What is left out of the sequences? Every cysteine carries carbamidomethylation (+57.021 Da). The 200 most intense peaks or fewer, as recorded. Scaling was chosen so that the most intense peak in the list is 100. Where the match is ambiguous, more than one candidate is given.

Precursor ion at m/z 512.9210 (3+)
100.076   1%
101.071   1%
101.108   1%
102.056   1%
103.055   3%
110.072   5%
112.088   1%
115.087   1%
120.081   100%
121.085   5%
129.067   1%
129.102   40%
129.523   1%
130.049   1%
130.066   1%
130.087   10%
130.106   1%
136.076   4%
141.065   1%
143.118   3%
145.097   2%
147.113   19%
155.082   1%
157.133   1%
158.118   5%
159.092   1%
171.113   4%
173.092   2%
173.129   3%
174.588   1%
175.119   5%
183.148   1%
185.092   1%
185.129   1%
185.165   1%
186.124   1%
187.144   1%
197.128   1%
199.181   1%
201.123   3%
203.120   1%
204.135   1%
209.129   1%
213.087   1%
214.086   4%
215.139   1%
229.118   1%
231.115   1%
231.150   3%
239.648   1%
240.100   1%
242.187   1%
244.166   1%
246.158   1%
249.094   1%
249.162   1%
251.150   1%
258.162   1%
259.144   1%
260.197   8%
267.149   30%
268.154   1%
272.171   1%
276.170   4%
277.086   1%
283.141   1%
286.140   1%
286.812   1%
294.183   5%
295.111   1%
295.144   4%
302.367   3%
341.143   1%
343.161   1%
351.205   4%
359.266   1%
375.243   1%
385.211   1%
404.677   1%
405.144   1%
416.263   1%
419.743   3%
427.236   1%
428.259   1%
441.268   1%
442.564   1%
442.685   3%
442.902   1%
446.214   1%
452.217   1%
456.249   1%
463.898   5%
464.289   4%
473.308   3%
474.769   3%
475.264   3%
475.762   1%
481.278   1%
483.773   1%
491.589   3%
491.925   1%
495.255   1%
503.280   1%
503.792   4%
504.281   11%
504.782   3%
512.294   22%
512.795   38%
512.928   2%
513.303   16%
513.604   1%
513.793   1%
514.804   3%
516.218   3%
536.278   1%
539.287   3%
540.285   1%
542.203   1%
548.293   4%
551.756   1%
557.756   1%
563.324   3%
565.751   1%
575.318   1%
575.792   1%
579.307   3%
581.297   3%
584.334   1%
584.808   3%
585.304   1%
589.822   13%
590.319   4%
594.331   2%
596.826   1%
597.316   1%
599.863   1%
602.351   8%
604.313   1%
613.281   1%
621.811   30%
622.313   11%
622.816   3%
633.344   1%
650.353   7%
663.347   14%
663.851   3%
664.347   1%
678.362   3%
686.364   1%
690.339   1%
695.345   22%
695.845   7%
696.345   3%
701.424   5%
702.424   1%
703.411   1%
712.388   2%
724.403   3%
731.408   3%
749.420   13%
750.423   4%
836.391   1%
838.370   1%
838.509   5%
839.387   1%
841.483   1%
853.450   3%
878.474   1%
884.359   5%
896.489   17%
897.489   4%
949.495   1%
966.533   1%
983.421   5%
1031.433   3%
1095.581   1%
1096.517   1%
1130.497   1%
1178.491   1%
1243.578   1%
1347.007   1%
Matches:
* FFM(+15.99)EQHVENVLK	0.98
PTMs: oxidation on M3 | Elemental formula: C70H105N17O20S | Calculated monoisotopic mass: 1535.7443 Da | Precursor error: -2.0 ppm | Matched intensity: 53% | Cleavages seen: 11 of 11 | Measured neutral mass: 1535.741 Da
Interpreted peaks:
147.113,y1
260.197,y2
359.266,y3
473.308,y4
602.351,y5
701.424,y6
419.743,y7 2+
966.533,y8
483.773,y8 2+
1095.581,y9
548.293,y9 2+
621.811,y10 2+
695.345,y11 2+
463.898,y11 3+
295.144,b2
1178.491,b9
129.102,y1-H2O
130.087,y1-NH3
242.187,y2-H2O
584.334,y5-H2O
474.769,y8-H2O 2+
475.264,y8-NH3 2+
539.287,y9-H2O 2+
663.347,y11-CH4SO 2+
267.149,a2
491.589,precursor-CH4SO 3+
201.123,int VE-CO
229.118,int VE
277.086,int M(+15.99)E
295.111,int FM(+15.99)
343.161,int VEN
405.144,int M(+15.99)EQ
542.203,int M(+15.99)EQH
101.071,imm(Q)
101.108,imm(K)
102.056,imm(E)
110.072,imm(H)
120.081,imm(F)
121.085,imm(F) M+1
268.154,a2 M+1
475.762,y8-NH3 2+ M+1
491.925,precursor-CH4SO 3+ M+1
622.313,y10 2+ M+1
622.816,y10 2+ M+2
663.851,y11-CH4SO 2+ M+1
664.347,y11-CH4SO 2+ M+2
695.845,y11 2+ M+1
696.345,y11 2+ M+2
702.424,y6 M+1

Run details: The sample derives from Homo sapiens. Sample details: material: cultured breast cancer cells. Protease for the digest: trypsin. The data were collected using HCD fragmentation.